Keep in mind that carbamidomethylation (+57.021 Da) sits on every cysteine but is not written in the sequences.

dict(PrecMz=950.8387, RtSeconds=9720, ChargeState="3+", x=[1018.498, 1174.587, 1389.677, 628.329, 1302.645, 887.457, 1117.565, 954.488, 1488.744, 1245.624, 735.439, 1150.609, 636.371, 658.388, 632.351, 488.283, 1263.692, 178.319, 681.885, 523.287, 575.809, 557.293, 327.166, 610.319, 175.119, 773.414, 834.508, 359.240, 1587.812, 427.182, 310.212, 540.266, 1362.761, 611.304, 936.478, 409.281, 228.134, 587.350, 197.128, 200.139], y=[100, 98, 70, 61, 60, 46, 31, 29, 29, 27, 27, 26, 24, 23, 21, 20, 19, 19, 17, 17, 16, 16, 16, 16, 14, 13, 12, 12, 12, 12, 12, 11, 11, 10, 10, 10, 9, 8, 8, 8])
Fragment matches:
175.119  y1 +R
359.240  y3 +AL
488.283  y4 +E
587.350  y5 +V
658.388  y6 +A
773.414  y7 +D
887.457  y8 +N
1018.498  y9 +M
1117.565  y10 +V
1174.587  y11 +G
1245.624  y12 +A
1302.645  y13 +G
1389.677  y14 +S
1488.744  y15 +V
1587.812  y16 +V
228.134  b2 +QV
557.293  b5 +TDL
628.329  b6 +A
954.488  b9 +PQT
1150.609  b11 +PV
1263.692  b12 +L
1362.761  b13 +V
427.182  b4-NH3
540.266  b5-NH3
610.319  b6-H2O
611.304  b6-NH3
936.478  b9-H2O
200.139  a2
197.128  internal PV
310.212  internal PVL
327.166  internal PQT
409.281  internal PVLV
523.287  internal PQTPV
636.371  internal PQTPVL
Suggested sequence: QVTDLAPQTPVLVVSGAGVMNDAVEALR - 50%; alternatively QVTDLAPQTPVIVVSGAGVMNDAVEALR - 50%
These differ only by I and L, which have the same mass.

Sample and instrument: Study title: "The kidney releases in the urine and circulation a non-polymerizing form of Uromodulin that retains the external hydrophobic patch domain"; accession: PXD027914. The sample was digested using trypsin. Acquired with HCD fragmentation.